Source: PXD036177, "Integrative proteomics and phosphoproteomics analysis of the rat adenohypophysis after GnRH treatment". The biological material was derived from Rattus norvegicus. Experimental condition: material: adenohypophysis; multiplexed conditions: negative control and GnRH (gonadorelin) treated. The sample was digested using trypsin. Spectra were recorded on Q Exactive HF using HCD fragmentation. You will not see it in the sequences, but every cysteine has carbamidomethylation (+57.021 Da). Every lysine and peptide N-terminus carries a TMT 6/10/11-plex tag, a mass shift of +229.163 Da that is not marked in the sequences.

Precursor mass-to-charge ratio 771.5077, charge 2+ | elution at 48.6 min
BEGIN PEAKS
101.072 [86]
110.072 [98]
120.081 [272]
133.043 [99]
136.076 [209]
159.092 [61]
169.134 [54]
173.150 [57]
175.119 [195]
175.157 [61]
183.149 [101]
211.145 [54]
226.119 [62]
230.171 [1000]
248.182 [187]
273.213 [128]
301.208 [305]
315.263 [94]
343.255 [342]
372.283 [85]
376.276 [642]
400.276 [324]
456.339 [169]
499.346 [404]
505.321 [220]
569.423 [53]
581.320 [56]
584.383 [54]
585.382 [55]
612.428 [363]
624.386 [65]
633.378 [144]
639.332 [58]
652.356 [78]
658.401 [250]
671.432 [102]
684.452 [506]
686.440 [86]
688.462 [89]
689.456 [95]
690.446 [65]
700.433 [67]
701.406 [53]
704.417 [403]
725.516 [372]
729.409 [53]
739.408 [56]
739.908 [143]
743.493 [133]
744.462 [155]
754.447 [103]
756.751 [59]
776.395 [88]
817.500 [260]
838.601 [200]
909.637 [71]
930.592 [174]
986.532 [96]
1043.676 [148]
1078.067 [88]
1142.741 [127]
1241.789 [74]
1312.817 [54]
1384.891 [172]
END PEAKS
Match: AVVLLIAQEK, 99%
PTMs: only the fixed ones
Precursor mass error: +3.3 ppm
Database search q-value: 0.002
Neutral mass: 1541.001 Da
Specificity: one end was not made by the enzyme
Stretches of unproven order: none
Ions assigned: 101.072 = immonium Q, 230.171 = whole tag, 273.213 = a1, 301.208 = b1, 372.283 = a2, 376.276 = y1, 400.276 = b2, 499.346 = b3, 505.321 = y2, 612.428 = b4, 633.378 = y3, 704.417 = y4, 725.516 = b5, 817.500 = y5, 838.601 = b6, 909.637 = b7, 930.592 = y6, 1043.676 = y7, 1142.741 = y8